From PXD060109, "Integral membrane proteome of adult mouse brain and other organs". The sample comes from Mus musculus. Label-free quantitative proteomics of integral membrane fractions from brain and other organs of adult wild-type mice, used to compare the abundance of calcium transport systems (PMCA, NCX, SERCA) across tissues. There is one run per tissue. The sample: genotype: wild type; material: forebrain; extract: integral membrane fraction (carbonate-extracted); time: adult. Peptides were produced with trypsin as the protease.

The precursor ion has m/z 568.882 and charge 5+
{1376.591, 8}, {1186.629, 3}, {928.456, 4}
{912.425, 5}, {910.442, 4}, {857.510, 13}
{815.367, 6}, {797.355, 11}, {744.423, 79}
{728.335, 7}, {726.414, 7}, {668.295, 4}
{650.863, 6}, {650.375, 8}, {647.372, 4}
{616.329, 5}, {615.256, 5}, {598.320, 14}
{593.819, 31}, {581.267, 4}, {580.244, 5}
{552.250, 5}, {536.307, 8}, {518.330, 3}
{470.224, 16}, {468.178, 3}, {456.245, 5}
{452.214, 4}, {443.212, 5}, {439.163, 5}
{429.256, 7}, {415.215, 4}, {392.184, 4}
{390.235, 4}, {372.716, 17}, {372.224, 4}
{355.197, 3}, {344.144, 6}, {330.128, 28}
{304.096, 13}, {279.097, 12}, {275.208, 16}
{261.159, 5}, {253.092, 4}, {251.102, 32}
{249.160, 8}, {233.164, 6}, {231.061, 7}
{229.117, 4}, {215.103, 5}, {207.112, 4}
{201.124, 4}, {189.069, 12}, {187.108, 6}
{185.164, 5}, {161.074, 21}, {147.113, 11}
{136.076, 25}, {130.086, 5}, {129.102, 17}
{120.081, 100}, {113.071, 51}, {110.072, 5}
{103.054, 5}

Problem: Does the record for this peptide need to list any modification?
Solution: Negative.

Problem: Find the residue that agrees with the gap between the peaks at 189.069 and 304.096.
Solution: Here the gap is 115.027, a match for aspartate (D) with its residue mass of 115.027.

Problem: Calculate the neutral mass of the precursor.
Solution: The calculation (m/z − 1.00728) × 5 returns 2839.374 Da.

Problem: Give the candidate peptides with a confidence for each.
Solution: GMDYLFSQHDLSFLDDVIPEKDKK
Estimated probability: 99%
Competing matches: -

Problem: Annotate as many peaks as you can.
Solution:
147.113  y1
275.208  y2
390.235  y3
518.330  y4
647.372  y5
744.423  y6
372.716  y6(2+)
857.510  y7
429.256  y7(2+)
536.307  y9(2+)
1186.629  y10
593.819  y10(2+)
928.456  y23(3+)
189.069  b2
304.096  b3
580.244  b5
129.102  y1-H2O
130.086  y1-NH3
372.224  y3-H2O
187.108  y3-NH3(2+)
726.414  y6-H2O
1376.591  b12-H2O
161.074  a2
552.250  a5
201.124  internal LS
215.103  internal DV
229.117  internal DL
231.061  internal DD
233.164  internal LF-CO
251.102  internal DY-CO
253.092  internal HD
261.159  internal LF
279.097  internal DY
330.128  internal DDV
344.144  internal LDD
355.197  internal PEK
392.184  internal DYL
443.212  internal LDDV
470.224  internal PEKD
598.320  internal PEKDK
110.072  imm. H
120.081  imm. F
136.076  imm. Y